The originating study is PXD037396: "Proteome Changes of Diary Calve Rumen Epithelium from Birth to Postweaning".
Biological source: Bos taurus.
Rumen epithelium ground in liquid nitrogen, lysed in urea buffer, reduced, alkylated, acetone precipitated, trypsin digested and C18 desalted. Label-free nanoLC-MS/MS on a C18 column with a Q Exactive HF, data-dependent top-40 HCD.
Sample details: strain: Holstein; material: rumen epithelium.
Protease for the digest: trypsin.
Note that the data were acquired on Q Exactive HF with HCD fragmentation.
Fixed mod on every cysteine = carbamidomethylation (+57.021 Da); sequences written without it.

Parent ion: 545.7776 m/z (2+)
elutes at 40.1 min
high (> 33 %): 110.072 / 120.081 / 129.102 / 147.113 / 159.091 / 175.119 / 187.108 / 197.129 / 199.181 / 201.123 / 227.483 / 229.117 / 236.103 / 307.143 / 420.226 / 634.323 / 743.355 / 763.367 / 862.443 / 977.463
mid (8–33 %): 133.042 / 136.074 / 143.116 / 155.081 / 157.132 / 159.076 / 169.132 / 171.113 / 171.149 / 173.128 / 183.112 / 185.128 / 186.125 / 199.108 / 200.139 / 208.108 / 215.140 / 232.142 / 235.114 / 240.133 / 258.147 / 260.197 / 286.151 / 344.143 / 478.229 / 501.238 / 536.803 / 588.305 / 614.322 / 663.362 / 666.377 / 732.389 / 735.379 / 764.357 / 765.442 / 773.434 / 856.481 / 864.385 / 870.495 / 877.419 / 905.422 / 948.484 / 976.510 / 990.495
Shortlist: {"IDVEDVLCK": 0.99}
Mods: only the fixed ones | Calculated mass: 1089.5376 Da | Precursor error: +2.8 ppm | Bond coverage: 7 of 8 | Order taken from the database: D5-V6
Peaks accounted for: 147.113 (y1), 307.143 (y2), 420.226 (y3), 634.323 (y5), 763.367 (y6), 862.443 (y7), 977.463 (y8), 229.117 (b2), 129.102 (y1-H2O), 201.123 (a2), 344.143 (internal-DVE), 133.042 (C(cam) immonium)